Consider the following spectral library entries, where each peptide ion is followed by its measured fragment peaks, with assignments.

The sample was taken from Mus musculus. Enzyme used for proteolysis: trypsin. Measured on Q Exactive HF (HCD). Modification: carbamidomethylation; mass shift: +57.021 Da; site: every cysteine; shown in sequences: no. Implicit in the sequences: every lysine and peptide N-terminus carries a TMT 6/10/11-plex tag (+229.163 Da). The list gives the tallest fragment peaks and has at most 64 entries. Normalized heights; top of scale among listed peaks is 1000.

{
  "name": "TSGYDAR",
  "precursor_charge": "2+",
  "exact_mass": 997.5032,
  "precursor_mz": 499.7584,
  "peak_list": {"136.076": [127, "imm(Y)"], "157.097": 16, "157.109": [20, "y1-H2O"], "158.092": [185, "y1-NH3"], "159.076": 17, "173.150": 39, "175.119": [343, "y1"], "176.160": 13, "186.124": 36, "186.153": 35, "187.108": 35, "188.160": 23, "211.119": 27, "213.733": 50, "213.739": 26, "228.146": [16, "y2-H2O"], "229.130": [140, "y2-NH3"], "230.170": [193, "intact tag"], "240.929": 22, "246.156": [1000, "y2"], "247.153": 13, "248.181": 77, "279.097": [14, "YD internal"], "287.192": 34, "301.425": 29, "303.223": [57, "a1"], "326.146": 12, "331.218": [71, "b1"], "336.119": [21, "GYD internal"], "344.156": [26, "y3-NH3"], "361.836": 38, "390.255": [26, "a2"], "399.791": 22, "418.250": [51, "b2"], "421.766": 36, "421.833": 15, "423.151": [26, "SGYD internal"], "439.844": 58, "447.277": [17, "a3"], "457.261": [15, "b3-H2O"], "475.271": [153, "b3"], "481.837": 51, "581.267": [17, "y5"], "610.340": [98, "a4"], "638.334": [63, "b4"], "655.361": 15, "668.299": [18, "y6"], "681.377": 45, "753.362": [225, "b5"], "769.346": 17, "826.369": 17, "840.385": 27, "841.386": 32, "843.393": 17, "844.392": 110}
}
Confidence: very strong

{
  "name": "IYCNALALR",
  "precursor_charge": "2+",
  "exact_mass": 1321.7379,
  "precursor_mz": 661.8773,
  "peak_list": {"120.081": 58, "124.695": 25, "125.412": 28, "125.752": 32, "136.076": [59, "imm(Y)"], "141.582": 27, "152.784": 32, "157.134": 34, "158.092": [52, "y1-NH3"], "170.121": 30, "173.150": 44, "175.119": [442, "y1"], "181.097": 45, "182.766": 32, "185.129": 38, "186.153": 50, "188.160": 49, "195.432": 31, "210.809": 29, "214.122": 207, "214.129": 363, "229.167": 38, "230.170": [1000, "intact tag"], "230.177": 152, "247.130": 28, "248.181": 564, "271.177": [35, "y2-NH3"], "301.422": 148, "315.260": [196, "a1"], "342.213": [30, "y3-NH3"], "343.254": [205, "b1"], "346.118": [61, "CNA internal"], "358.229": 33, "370.208": [31, "NALA internal"], "375.315": 29, "376.276": 48, "401.040": 36, "427.771": 35, "428.821": 62, "456.338": 45, "458.167": 29, "468.823": 34, "488.824": 36, "497.563": 28, "506.321": [46, "b2"], "527.375": 68, "590.387": 35, "590.480": 36, "596.398": 30, "605.237": 37, "694.302": 45, "780.392": [168, "b4"], "782.098": 33, "823.434": [43, "a5"], "828.805": 34, "851.428": [193, "b5"], "964.514": [36, "b6"], "980.498": [149, "y8"], "1164.615": 65, "1166.623": 52, "1167.693": 35, "1168.626": 64, "1260.366": 33}
}
Confidence: very strong

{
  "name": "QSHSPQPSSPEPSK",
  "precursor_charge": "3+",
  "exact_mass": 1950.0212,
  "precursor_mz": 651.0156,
  "peak_list": {"157.097": [126, "SP-CO internal"], "167.081": [102, "SP-H2O internal"], "173.150": 45, "175.119": 48, "176.160": 57, "185.092": [133, "SP internal"], "188.160": 62, "198.124": [72, "PQ-CO internal"], "199.108": [176, "PE-CO internal"], "209.092": [47, "PE-H2O internal"], "213.616": 126, "226.119": [234, "PQ internal"], "227.103": [135, "PE internal"], "230.170": [562, "intact tag"], "230.177": 63, "236.103": 38, "248.181": 171, "254.113": [107, "PSS-H2O internal"], "272.124": [39, "PSS internal"], "277.666": 131, "280.684": [65, "y3²⁺"], "291.663": [114, "b3²⁺"], "296.124": 50, "301.430": 39, "321.182": 48, "326.174": [66, "b4-H2O²⁺"], "330.234": [77, "a1"], "335.179": [164, "b4²⁺"], "358.228": [171, "b1"], "360.703": 38, "368.700": 48, "374.701": [45, "b5-H2O²⁺"], "376.275": [397, "y1"], "383.214": 42, "383.705": [62, "b5²⁺"], "392.219": 55, "433.738": 66, "438.731": [45, "b6-H2O²⁺"], "445.261": [209, "b2"], "447.736": [109, "b6²⁺"], "463.307": [176, "y2"], "513.335": 102, "554.325": [171, "a3"], "560.361": [1000, "y3"], "564.310": [54, "b3-H2O"], "582.320": [286, "b3"], "626.418": 92, "639.342": 64, "641.357": [134, "a4"], "669.352": [342, "b4"], "671.393": [71, "y4-H2O"], "675.315": 260, "689.404": [69, "y4"], "783.429": 38, "786.456": [262, "y5"], "788.400": [88, "y13-H2O²⁺"], "866.468": [70, "a6"], "873.488": [76, "y6"], "894.463": [101, "b6"], "960.518": [37, "y7"], "1057.573": [78, "y8"], "1142.602": 50, "1143.599": 94, "1146.610": 57}
}
Confidence: very strong

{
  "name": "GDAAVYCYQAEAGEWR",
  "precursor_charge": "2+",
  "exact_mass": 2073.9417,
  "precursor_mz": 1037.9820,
  "peak_list": {"133.043": [135, "imm(C(cam))"], "134.993": 48, "136.076": [395, "imm(Y)"], "158.092": [176, "y1-NH3"], "159.092": [393, "imm(W)"], "175.119": [502, "y1"], "178.053": 52, "181.097": 46, "187.071": [52, "DA internal"], "188.160": 38, "201.087": [63, "AE internal"], "204.114": 37, "210.025": 69, "230.170": [497, "intact tag"], "234.992": 40, "248.181": 294, "258.108": [53, "DAA internal"], "259.196": [63, "a1"], "287.192": [69, "b1"], "292.129": [67, "YQ internal"], "296.107": [62, "YC-CO internal"], "299.150": 80, "301.424": 416, "312.119": 55, "324.101": [181, "YC internal"], "327.145": 58, "329.146": [37, "QAE internal"], "330.233": 54, "332.161": 36, "344.172": [241, "y2-NH3"], "350.194": 151, "361.198": [790, "y2"], "363.166": [38, "YQA internal"], "382.167": 186, "402.218": [945, "b2"], "439.190": 36, "444.188": [50, "AGEW internal"], "445.261": [53, "a3"], "452.160": [38, "CYQ internal"], "472.168": 60, "473.256": [544, "b3"], "516.299": [184, "a4"], "523.197": [45, "CYQA internal"], "544.292": [1000, "b4"], "615.366": [231, "a5"], "618.299": [307, "y5"], "643.361": [534, "b5"], "712.130": 36, "726.026": 63, "749.035": 42, "779.433": 38, "806.426": [327, "b6"], "818.378": [143, "y7"], "875.446": 50, "938.458": [103, "a7"], "966.458": [224, "b7"], "1109.500": [56, "y9"], "1129.517": [54, "b8"], "1269.527": [118, "y10"], "1432.592": [175, "y11"], "1531.656": [67, "y12"], "1673.731": [228, "y14"], "1684.658": 42, "1917.813": 124}
}
Confidence: very strong

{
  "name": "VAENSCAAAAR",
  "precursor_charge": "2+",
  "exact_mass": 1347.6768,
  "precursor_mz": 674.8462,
  "peak_list": {"133.043": [98, "imm(C(cam))"], "143.082": [58, "AA internal"], "158.092": [173, "y1-NH3"], "173.150": 41, "175.119": [521, "y1"], "176.160": 42, "186.153": 62, "188.160": 76, "201.087": [34, "AE internal"], "213.990": 114, "214.119": [39, "AAA internal"], "229.130": [76, "y2-NH3"], "230.170": [1000, "intact tag"], "230.176": 73, "246.156": [54, "y2"], "248.181": 239, "290.182": 47, "300.167": [75, "y3-NH3"], "301.243": [305, "a1"], "301.424": 37, "303.112": [56, "CAA internal"], "315.130": [40, "AEN internal"], "317.193": [52, "y3"], "319.107": [35, "SCA internal"], "322.184": 32, "329.238": [278, "b1"], "356.695": 37, "365.208": 40, "365.700": 41, "388.230": [56, "y4"], "391.206": 114, "391.221": 33, "392.708": 33, "400.275": [176, "b2"], "402.162": [36, "AENS internal"], "435.729": 47, "459.267": [64, "y5"], "501.323": [44, "a3"], "529.318": [169, "b3"], "579.357": 69, "619.299": [49, "y6"], "643.361": [136, "b4"], "704.265": 30, "706.330": [83, "y7"], "712.382": [51, "b5-H2O"], "730.394": [103, "b5"], "799.415": 102, "803.349": [44, "y8-NH3"], "820.373": [158, "y8"], "862.428": [54, "a6"], "890.423": [99, "b6"], "933.465": [35, "a7"], "949.416": [71, "y9"], "961.462": [90, "b7"], "1020.453": [278, "y10"], "1032.500": [68, "b8"], "1103.532": [34, "b9"], "1119.520": 61, "1173.535": 52, "1176.544": 60, "1190.559": 180, "1191.559": 196, "1193.567": 166, "1194.566": 224}
}
Confidence: very strong

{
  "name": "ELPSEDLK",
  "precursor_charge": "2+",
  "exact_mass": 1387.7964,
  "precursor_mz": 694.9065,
  "peak_list": {"120.081": 280, "136.076": 571, "156.113": 58, "158.092": 180, "159.092": 62, "173.150": 78, "175.119": 489, "176.159": 63, "185.092": 48, "186.153": 69, "188.160": 84, "197.129": 36, "214.291": 118, "221.103": 66, "230.170": [1000, "intact tag"], "230.176": 99, "233.092": 40, "239.114": 63, "243.134": 36, "244.093": 72, "248.181": 153, "261.087": 54, "271.176": 91, "278.113": 174, "288.203": 392, "301.425": 54, "315.259": 110, "324.145": 40, "331.217": [268, "a1"], "343.254": 229, "359.212": [760, "b1"], "376.275": [253, "y1"], "390.129": 51, "407.156": 94, "417.245": 54, "429.161": [97, "PSED internal"], "444.301": [142, "a2"], "446.245": 36, "472.297": [258, "b2"], "476.222": 36, "477.323": 38, "489.360": [339, "y2"], "501.339": 38, "514.264": 54, "529.333": 175, "531.287": 55, "542.245": [38, "PSEDL internal"], "560.289": 36, "604.386": [54, "y3"], "617.309": 97, "638.397": 89, "666.392": 188, "678.328": 58, "702.397": 57, "730.393": 67, "820.462": [45, "y5"], "859.436": 98, "900.452": [149, "b6"], "917.514": [207, "y6"], "942.470": 36, "1030.598": [49, "y7"], "1231.678": 44, "1232.679": 50, "1234.687": 52}
}
Confidence: very strong